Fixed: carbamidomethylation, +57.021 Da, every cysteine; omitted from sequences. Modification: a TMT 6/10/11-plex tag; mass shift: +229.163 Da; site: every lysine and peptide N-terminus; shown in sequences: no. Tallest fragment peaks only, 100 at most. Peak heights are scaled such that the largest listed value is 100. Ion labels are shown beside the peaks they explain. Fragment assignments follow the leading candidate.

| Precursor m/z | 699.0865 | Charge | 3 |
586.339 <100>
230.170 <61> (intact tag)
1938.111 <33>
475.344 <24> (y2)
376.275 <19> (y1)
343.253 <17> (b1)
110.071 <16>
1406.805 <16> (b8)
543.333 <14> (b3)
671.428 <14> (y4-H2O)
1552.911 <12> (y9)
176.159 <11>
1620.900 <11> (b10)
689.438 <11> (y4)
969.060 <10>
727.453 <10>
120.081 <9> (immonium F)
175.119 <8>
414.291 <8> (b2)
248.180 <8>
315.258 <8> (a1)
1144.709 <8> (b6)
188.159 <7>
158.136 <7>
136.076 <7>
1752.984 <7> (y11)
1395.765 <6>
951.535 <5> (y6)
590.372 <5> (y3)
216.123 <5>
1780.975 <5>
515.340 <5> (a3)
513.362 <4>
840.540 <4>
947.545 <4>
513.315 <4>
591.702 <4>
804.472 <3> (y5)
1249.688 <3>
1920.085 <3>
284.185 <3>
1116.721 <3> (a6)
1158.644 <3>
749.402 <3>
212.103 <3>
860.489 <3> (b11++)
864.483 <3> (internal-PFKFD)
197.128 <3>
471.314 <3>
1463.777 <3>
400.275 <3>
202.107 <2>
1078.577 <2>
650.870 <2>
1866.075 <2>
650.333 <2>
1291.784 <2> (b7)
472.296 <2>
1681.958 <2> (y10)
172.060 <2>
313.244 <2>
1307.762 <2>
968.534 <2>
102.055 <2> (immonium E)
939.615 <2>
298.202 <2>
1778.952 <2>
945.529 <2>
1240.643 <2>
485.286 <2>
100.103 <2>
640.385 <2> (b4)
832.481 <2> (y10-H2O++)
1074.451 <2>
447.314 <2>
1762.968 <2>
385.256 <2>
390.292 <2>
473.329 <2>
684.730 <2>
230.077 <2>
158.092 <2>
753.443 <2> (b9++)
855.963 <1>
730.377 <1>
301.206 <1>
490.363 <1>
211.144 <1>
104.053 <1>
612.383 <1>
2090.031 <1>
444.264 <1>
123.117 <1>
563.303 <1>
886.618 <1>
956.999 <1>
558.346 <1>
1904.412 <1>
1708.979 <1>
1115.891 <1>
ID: LAEPFKFDVDVK, 0.99
Modifications: only the fixed ones
Calculated mass: 2094.2334 Da
Mass error: +2.1 ppm
Backbone bonds with an ion: 10 of 11
Protein match: von Willebrand factor A domain-containing protein 5A (NEMVEDRAFT_v1g92763, A7RTF3)
Location: 211-222
Residues whose order the peaks leave open: F5-K6

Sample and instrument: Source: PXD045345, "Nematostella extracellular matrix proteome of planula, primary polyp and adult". This one is from Nematostella vectensis. Conditions of this sample: material: decellularized mesoglea (extracellular matrix). The proteins were cleaved with trypsin. The experiment used Q Exactive as its mass spectrometer.